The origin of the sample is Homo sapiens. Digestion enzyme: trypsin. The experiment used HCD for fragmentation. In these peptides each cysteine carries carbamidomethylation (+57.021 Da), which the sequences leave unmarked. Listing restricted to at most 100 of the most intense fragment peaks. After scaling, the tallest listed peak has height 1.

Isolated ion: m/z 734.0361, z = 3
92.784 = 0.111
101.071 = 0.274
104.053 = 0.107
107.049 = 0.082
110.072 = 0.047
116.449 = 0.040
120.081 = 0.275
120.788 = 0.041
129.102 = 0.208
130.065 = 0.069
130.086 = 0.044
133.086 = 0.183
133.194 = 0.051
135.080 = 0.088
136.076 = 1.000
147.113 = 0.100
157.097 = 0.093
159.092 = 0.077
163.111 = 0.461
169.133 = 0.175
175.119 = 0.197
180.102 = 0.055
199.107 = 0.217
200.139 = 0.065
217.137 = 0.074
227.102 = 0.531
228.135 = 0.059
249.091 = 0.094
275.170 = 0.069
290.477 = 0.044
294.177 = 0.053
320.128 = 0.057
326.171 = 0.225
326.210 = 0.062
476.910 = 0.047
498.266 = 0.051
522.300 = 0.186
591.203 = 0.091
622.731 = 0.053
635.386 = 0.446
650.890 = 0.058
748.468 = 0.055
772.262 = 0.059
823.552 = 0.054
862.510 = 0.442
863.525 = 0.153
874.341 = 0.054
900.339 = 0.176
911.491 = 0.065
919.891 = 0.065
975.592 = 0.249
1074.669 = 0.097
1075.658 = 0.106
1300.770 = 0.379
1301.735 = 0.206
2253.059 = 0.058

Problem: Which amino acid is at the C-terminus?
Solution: R, that is, arginine.

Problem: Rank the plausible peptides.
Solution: TM(+15.99)ADSSYQPEVLNILSFLR
Confidence: 99%

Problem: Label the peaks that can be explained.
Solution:
ion	m/z
y1	175.119
y4	522.300
y5	635.386
y6	748.468
y7	862.510
y8	975.592
y9	1074.669
y11	1300.770
y11 2+	650.890
b2	249.091
b3	320.128
b8	900.339
b6-H2O	591.203
internal PE-CO	199.107
internal LN-CO	200.139
internal PE	227.102
internal LN	228.135
internal PEV	326.171
imm(Q)	101.071
imm(M)	104.053
imm(F)	120.081
imm(Y)	136.076